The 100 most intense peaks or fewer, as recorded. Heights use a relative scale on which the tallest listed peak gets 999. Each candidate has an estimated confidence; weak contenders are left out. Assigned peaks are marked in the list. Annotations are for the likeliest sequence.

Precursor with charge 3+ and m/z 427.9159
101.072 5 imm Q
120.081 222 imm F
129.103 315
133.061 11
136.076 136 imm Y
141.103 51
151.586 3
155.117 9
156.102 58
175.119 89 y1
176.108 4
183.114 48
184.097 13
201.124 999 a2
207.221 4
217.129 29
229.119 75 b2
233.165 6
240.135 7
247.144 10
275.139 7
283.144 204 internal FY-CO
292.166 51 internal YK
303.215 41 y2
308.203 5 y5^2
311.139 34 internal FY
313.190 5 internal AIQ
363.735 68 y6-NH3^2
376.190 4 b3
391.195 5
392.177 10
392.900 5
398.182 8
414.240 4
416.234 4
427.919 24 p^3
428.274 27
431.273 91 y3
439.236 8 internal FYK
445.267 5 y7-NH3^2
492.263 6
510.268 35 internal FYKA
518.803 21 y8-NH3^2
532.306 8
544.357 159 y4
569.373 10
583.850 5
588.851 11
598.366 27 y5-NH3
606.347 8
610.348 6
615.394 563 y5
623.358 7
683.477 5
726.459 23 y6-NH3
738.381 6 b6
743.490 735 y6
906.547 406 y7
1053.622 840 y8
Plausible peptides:
1) DIFYKAIQKR (very high, 99%)
Molecular formula: C60H96N16O15
Calculated monoisotopic mass: 1280.7241 Da
Matched intensity: 87%
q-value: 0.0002
Observed mass: 1280.726 Da
Order taken from the database: D1-I2

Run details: Biological source: Homo sapiens. The sample: extract: MHC class I immunoprecipitated peptides. There was no protease digestion in this experiment. The peptides were measured on orbitrap.